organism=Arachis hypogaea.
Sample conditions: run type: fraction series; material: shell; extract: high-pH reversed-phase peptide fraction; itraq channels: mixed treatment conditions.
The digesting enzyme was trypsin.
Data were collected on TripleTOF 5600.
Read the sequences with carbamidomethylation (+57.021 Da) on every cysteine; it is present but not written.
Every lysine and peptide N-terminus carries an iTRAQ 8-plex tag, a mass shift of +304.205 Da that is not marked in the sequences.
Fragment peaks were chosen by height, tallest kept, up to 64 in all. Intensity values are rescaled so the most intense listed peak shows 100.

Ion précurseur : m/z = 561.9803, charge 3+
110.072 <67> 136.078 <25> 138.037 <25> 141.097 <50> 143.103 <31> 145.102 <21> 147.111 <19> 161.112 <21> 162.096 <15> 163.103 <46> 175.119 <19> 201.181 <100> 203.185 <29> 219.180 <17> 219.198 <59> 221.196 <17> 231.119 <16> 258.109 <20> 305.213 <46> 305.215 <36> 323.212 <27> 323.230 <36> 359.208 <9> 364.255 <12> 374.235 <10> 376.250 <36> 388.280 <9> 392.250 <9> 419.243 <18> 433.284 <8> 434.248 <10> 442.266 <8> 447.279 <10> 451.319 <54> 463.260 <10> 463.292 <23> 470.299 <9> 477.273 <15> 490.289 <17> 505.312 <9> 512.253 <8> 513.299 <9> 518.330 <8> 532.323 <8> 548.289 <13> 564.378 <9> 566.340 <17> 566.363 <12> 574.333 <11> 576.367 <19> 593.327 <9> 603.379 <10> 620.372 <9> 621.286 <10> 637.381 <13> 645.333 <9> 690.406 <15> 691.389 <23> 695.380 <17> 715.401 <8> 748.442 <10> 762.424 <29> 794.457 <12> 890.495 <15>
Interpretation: ASIDAQVEDK
Certainty: 0.99
Mods: only the fixed ones
Precursor error: -6.5 ppm
Explained intensity: 20%
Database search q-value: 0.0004
From protein: Elongation factor Ts, mitochondrial (EFTS, A0A445D3C0)
Protein positions: 649-658
Organism: Arachis hypogaea
Labelled peaks: 451.319 = y1, 305.213 = cleaved tag, 376.250 = b1, 762.424 = b5, 691.389 = b4, 576.367 = b3, 566.340 = y2, 695.380 = y3, 890.495 = b6, 794.457 = y4